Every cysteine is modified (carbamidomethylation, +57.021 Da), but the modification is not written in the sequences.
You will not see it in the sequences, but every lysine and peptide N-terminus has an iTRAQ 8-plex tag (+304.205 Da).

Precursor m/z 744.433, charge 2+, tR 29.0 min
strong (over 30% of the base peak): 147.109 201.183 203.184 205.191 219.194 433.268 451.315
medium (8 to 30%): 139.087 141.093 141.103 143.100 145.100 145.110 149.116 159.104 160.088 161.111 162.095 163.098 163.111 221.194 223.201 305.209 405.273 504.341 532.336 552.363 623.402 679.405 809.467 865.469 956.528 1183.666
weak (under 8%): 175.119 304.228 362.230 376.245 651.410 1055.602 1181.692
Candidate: QVFGEATK - high, 99%
Modified residues: only the fixed ones
Calculated monoisotopic mass: 1486.8605 Da
Matched intensity: 33%
Bond coverage: 6 of 7
From protein: Cathepsin D (CTSD, P07339)
Protein positions: 177-184
Species: Homo sapiens
Neutral mass: 1486.851 Da
Fragment annotation: {"y(1)": 451.315, "y(2)": 552.363, "y(3)": 623.402, "y(5)": 809.467, "y(6)": 956.528, "y(7)": 1055.602, "b(1)": 433.268, "b(2)": 532.336, "b(3)": 679.405, "b(5)": 865.469, "a(1)": 405.273, "a(2)": 504.341, "a(3)": 651.410, "intact tag": 305.209}

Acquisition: The sample is from Homo sapiens. Conditions of this sample: material: uterosacral ligament connective tissue. The proteins underwent trypsin digestion. The experiment used Q Exactive as its mass spectrometer.